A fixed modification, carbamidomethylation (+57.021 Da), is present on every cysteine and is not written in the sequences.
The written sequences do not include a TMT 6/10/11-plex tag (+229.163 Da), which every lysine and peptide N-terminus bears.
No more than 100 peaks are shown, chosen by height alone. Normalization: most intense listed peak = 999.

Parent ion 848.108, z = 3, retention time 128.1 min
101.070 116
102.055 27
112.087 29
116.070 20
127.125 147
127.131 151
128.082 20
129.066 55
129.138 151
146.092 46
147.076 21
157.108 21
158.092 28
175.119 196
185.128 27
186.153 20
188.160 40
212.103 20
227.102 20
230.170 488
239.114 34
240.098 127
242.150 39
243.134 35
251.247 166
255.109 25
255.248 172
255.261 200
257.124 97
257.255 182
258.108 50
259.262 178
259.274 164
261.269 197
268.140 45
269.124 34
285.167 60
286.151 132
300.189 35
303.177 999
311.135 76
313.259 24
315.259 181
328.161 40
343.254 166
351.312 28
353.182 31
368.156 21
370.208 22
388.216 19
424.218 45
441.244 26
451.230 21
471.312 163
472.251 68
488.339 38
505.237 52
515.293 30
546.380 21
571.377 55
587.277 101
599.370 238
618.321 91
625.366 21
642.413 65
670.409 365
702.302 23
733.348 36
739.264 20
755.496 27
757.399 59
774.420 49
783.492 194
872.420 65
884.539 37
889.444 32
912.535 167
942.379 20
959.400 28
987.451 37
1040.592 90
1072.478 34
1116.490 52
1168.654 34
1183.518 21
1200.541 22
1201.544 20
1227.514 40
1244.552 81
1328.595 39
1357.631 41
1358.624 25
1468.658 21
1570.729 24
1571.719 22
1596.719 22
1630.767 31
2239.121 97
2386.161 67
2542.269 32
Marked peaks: 175.119 (y1), 303.177 (y2), 505.237 (y4), 618.321 (y5), 774.420 (y6), 889.444 (y7), 1630.767 (y13), 343.254 (b1), 471.312 (b2), 599.370 (b3), 670.409 (b4), 783.492 (b5), 912.535 (b6), 1040.592 (b7), 1168.654 (b8), 157.108 (y1-H2O), 158.092 (y1-NH3), 285.167 (y2-H2O), 286.151 (y2-NH3), 757.399 (y6-NH3), 872.420 (y7-NH3), 987.451 (y8-NH3), 1116.490 (y9-NH3), 1244.552 (y10-NH3), 1357.631 (y11-NH3), 315.259 (a1), 571.377 (a3), 642.413 (a4), 755.496 (a5), 884.539 (a6), 185.128 (internal AL), 240.098 (internal EQ-H2O), 242.150 (internal QI), 243.134 (internal LE), 257.124 (internal QQ), 258.108 (internal EQ), 328.161 (internal QQA), 370.208 (internal QQI), 441.244 (internal QQAL), 472.251 (internal DRLS), 101.070 (immonium Q), 102.055 (immonium E), 112.087 (immonium R-NH3), 230.170 (intact tag), 127.125 (reporter), 127.131 (reporter), 129.138 (reporter), 1358.624 (y11-NH3 iso1)
Match: IQQALEQQIQEDDRLSDQR
Probability correct: 99%
Other possibilities: none close
Matched intensity: 67%; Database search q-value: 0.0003; Protein match: MICOS complex subunit MIC60 (MGAL_10B032260, A0A8B6F587); Organism: Mytilus galloprovincialis; Neutral mass: 2541.302 Da; Order not fixed by the main ion series: I9-D12, S16-D17

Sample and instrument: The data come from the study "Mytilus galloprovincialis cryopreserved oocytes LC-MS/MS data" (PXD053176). This sample is of Mytilus galloprovincialis origin. Conditions of this sample: material: oocytes; multiplexed conditions: seawater control, DMSO 1.5 M, ethylene glycol 1.5 M, each cryoprotectant with flash freezing or monitored slow freezing; fraction: 3. Protein digestion was performed with trypsin. Acquired on LTQ Orbitrap Elite.